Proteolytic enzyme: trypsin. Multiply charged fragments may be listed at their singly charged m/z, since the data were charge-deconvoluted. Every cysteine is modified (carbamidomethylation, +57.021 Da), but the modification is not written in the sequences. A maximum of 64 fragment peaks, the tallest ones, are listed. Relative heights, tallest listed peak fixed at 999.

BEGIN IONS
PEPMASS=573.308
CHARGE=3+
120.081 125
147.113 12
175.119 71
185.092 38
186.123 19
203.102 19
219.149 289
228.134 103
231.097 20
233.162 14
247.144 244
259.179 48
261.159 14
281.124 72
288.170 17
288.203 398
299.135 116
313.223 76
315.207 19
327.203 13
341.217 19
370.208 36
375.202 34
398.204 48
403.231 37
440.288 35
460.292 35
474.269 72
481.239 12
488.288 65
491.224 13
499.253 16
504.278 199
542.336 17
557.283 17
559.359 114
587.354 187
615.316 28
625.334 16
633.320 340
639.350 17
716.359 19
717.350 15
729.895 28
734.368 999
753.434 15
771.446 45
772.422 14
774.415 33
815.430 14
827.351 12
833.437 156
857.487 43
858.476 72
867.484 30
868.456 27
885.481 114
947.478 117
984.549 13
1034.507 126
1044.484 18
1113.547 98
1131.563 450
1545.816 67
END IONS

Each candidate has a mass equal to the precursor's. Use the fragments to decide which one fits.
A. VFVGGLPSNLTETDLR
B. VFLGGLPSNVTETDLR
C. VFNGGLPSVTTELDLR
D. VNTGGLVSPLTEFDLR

Candidate B. Matched ions (b and y): 8 for A, 16 for B, 4 for C and 3 for D.

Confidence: 99%
Ions assigned: {"y(6)": 734.368, "y(10)": 1131.563, "y(2)": 288.203, "y(5)": 633.320, "a(2)": 219.149, "b(2)": 247.144, "y(4)": 504.278, "b(6)": 587.354, "y(7)": 833.437, "y(9)": 1034.507, "immonium F": 120.081, "y(8)": 947.478, "internal-PSN": 299.135, "b(9)": 885.481, "a(6)": 559.359, "internal-LGG": 228.134, "y(10)-H2O": 1113.547, "internal-PSN-H2O": 281.124, "b(5)": 474.269, "y(1)": 175.119, "internal-PSNV": 398.204, "b(8)": 771.446, "a(9)": 857.487, "internal-PS": 185.092, "y(3)": 403.231, "internal-FLGG": 375.202, "y(5)-H2O": 615.316, "b(9)-NH3": 868.456, "internal-TE": 231.097, "internal-LGGL": 341.217, "y(6)-H2O": 716.359, "internal-TE-CO": 203.102, "y(10)-H2O++": 557.283, "internal-PSNVT": 499.253, "y(6)-NH3": 717.350, "b(8)-H2O": 753.434, "internal-FL": 261.159, "y(7)-H2O": 815.430, "b(10)": 984.549}